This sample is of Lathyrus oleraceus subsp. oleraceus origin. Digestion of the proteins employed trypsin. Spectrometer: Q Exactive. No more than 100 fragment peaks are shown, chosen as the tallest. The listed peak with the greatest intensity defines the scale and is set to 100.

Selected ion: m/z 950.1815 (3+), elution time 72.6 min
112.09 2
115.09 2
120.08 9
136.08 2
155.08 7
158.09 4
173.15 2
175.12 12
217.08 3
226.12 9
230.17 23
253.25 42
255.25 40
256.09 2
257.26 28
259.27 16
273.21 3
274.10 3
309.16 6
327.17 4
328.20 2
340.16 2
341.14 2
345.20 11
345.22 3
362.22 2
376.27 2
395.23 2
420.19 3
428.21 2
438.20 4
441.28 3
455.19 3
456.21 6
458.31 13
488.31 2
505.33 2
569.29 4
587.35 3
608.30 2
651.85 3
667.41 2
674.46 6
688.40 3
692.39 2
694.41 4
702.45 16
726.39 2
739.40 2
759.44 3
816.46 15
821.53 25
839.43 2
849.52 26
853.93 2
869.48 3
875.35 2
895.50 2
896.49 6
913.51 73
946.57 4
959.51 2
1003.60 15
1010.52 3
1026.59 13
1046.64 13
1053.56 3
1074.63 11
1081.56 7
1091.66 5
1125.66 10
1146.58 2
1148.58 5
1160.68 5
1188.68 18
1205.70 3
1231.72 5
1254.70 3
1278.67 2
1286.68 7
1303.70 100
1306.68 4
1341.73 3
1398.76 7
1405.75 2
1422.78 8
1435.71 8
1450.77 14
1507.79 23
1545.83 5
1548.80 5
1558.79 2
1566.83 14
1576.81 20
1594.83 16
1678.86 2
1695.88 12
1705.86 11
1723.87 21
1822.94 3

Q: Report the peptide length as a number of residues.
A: Residue count: 23.

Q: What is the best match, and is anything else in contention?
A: [TMT6plex]-DK[TMT6plex]FPGANDFGSEVIPGATELGLR (0.99)

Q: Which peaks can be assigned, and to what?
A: y1 175.12 | y3 345.22 | y4 458.31 | y5 587.35 | y6 688.40 | y7 759.44 | y8 816.46 | y9 913.51 | y10 1026.59 | y11 1125.66 | y12 1254.70 | y13 1341.73 | y14 1398.76 | y15 1545.83 | b1 345.20 | b2 702.45 | b3 849.52 | b4 946.57 | b5 1003.60 | b6 1074.63 | b7 1188.68 | b8 1303.70 | b9 1450.77 | b10 1507.79 | b11 1594.83 | b12 1723.87 | b13 1822.94 | y1-NH3 158.09 | y3-NH3 328.20 | y4-NH3 441.28 | y9-H2O 895.50 | y9-NH3 896.49 | b8-NH3 1286.68 | b11-H2O 1576.81 | b12-H2O 1705.86 | b12-NH3²⁺ 853.93 | b14-H2O²⁺ 959.51 | a2 674.46 | a3 821.53 | a6 1046.64 | a7 1160.68 | a9 1422.78 | a11 1566.83 | a12 1695.88 | internal-PG 155.08 | internal-SE 217.08 | internal-PGA 226.12 | internal-GSE-H2O 256.09 | internal-GSE 274.10 | internal-PGAT 327.17 | internal-PGAN 340.16 | internal-PGAND 455.19 | internal-PGATE 456.21 | internal-K[TMT6plex]F 505.33 | internal-PGATEL 569.29 | imm R-NH3 112.09 | imm F 120.08 | cleaved tag 230.17

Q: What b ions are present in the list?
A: b1, b2, b3, b4, b5, b6, b7, b8, b9, b10, b11, b12 and b13.